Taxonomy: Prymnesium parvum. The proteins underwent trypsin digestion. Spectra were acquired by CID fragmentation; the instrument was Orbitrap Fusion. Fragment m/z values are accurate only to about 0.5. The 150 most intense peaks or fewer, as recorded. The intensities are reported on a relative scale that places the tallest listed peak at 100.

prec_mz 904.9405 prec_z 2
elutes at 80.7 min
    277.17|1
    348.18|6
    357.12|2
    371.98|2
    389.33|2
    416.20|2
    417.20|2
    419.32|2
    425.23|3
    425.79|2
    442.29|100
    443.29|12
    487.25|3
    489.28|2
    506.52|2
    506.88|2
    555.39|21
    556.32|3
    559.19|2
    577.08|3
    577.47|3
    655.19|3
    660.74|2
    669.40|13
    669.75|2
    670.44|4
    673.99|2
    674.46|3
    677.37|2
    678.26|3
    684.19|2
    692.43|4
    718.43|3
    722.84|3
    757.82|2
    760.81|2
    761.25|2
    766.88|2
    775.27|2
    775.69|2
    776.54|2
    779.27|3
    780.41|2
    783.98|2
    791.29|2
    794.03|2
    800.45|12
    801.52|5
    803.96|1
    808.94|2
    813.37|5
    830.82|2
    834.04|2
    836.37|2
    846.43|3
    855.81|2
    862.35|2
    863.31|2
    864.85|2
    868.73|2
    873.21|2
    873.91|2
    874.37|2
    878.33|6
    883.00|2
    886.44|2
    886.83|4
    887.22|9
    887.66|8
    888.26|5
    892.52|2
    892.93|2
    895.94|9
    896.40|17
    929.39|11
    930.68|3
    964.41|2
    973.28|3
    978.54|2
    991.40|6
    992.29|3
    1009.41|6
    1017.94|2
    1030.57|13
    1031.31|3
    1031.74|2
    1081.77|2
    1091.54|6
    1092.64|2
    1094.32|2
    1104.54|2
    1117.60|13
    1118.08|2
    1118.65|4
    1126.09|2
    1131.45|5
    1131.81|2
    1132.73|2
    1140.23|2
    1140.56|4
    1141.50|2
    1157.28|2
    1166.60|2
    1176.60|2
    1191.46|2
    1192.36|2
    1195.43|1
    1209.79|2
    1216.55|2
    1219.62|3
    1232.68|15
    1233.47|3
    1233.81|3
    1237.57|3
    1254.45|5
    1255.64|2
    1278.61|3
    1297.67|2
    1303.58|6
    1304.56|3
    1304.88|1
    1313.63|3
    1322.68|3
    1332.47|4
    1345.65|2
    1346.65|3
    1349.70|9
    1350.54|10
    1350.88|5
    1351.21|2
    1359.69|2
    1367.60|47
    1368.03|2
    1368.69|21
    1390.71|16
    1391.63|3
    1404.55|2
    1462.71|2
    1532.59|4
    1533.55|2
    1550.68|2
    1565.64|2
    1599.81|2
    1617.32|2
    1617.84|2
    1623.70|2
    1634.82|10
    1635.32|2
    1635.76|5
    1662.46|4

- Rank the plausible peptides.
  {"LYAASADSTEMNLPAVR": "confident, 99%"}

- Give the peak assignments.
  442.29 -> y4 | 555.39 -> y5 | 669.40 -> y6 | 800.45 -> y7 | 929.39 -> y8 | 1030.57 -> y9 | 1117.60 -> y10 | 1232.68 -> y11 | 1303.58 -> y12 | 1390.71 -> y13 | 348.18 -> b3 | 419.32 -> b4 | 692.43 -> b7 | 779.27 -> b8 | 1009.41 -> b10 | 1140.56 -> b11 | 1254.45 -> b12 | 1367.60 -> b13 | 1634.82 -> b16 | 425.23 -> y4-NH3 | 674.46 -> b7-H2O | 862.35 -> b9-H2O | 991.40 -> b10-H2O | 1237.57 -> b12-NH3 | 1349.70 -> b13-H2O | 1350.54 -> b13-NH3 | 895.94 -> prec-H2O²⁺ | 443.29 -> y4 M+1 | 556.32 -> y5 M+1 | 801.52 -> y7 M+1 | 992.29 -> b10-H2O M+1 | 1141.50 -> b11 M+1 | 1255.64 -> b12 M+1 | 1304.56 -> y12 M+1 | 1391.63 -> y13 M+1

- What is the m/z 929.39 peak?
  The ion y8 gives the peak at m/z 929.39; it corresponds to the last 8 residues (EMNLPAVR), charge 1+.

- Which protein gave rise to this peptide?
  Dolichyl-diphosphooligosaccharide--protein glycosyltransferase subunit 1 (AB1Y20_012009, A0AB34IQ38), residues 201 to 217.

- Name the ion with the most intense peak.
  You are looking at y4 at m/z 442.29, which corresponds to the last 4 residues (PAVR), charge 1+.

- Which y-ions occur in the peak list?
  y4, y5, y6, y7, y8, y9, y10, y11, y12 and y13.